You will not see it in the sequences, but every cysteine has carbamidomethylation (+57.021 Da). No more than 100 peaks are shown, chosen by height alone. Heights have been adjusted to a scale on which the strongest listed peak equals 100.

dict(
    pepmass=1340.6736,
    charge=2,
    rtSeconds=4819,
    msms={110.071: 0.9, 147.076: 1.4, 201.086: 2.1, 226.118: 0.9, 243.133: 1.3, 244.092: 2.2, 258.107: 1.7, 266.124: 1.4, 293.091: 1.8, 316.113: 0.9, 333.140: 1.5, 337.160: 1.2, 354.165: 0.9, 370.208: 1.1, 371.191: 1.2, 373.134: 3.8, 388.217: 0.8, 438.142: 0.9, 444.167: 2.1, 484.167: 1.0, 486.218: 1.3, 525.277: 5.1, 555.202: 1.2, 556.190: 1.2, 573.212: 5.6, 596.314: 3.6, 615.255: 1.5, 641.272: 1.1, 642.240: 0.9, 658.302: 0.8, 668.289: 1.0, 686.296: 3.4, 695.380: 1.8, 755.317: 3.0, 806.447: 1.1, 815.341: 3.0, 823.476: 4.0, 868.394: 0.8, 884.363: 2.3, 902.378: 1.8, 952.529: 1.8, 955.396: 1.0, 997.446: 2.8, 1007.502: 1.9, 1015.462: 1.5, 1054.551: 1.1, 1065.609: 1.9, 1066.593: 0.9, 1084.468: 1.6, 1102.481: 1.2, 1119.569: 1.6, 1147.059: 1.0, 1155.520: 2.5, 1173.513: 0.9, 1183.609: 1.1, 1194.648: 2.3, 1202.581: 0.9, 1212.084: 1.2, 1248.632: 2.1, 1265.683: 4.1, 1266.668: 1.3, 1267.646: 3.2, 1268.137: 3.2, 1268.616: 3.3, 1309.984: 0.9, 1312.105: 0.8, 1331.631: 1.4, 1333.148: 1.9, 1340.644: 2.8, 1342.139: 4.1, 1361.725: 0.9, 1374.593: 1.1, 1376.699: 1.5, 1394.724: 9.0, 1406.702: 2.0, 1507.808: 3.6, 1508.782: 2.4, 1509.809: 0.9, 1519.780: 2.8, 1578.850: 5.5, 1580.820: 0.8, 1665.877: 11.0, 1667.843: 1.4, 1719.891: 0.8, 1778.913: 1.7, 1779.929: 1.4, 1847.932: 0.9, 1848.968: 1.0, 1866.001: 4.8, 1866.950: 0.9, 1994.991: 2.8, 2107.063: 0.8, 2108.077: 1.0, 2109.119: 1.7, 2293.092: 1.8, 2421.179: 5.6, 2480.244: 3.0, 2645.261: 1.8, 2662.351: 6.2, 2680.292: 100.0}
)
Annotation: 147.076 y1; 388.217 y3; 525.277 y4; 596.314 y5; 695.380 y6; 823.476 y7; 952.529 y8; 1065.609 y9; 1194.648 y10; 1265.683 y11; 1394.724 y12; 1507.808 y13; 1578.850 y14; 1665.877 y15; 1866.001 y17; 1054.551 y19^2; 2480.244 y22; 201.086 b2; 316.113 b3; 444.167 b4; 573.212 b5; 686.296 b6; 815.341 b7; 902.378 b8; 1015.462 b9; 1102.481 b10; 1173.513 b11; 2293.092 b21; 1147.059 b21^2; 2421.179 b22; 1267.646 b23^2; 243.133 y2-NH3; 370.208 y3-H2O; 371.191 y3-NH3; 806.447 y7-NH3; 1376.699 y12-H2O; 1848.968 y17-NH3; 555.202 b5-H2O; 556.190 b5-NH3; 668.289 b6-H2O; 884.363 b8-H2O; 997.446 b9-H2O; 1084.468 b10-H2O; 1155.520 b11-H2O; 1268.616 b12-H2O; 1202.581 b22-NH3^2; 658.302 a6; 244.092 DQ internal; 258.107 QE internal; 266.124 HQ internal; 337.160 AHQ internal; 373.134 EDQ internal; 486.218 DQEL internal; 110.071 immonium H; 1268.137 b23^2+i
Match: AEDQELESLSAIEAELEKVAHQLQ - 99%
Mods: none
Chemical formula: C114H186N30O44
Explained intensity: 45%
Bonds covered: 22 of 23
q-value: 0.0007
Protein: Chromogranin-A (Chga, P26339)
Residues: 435-458

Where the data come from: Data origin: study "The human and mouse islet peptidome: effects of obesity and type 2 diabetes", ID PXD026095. Species listed for the study: Homo sapiens and Mus musculus. No protease was added before measurement. Instrument of acquisition: Q Exactive.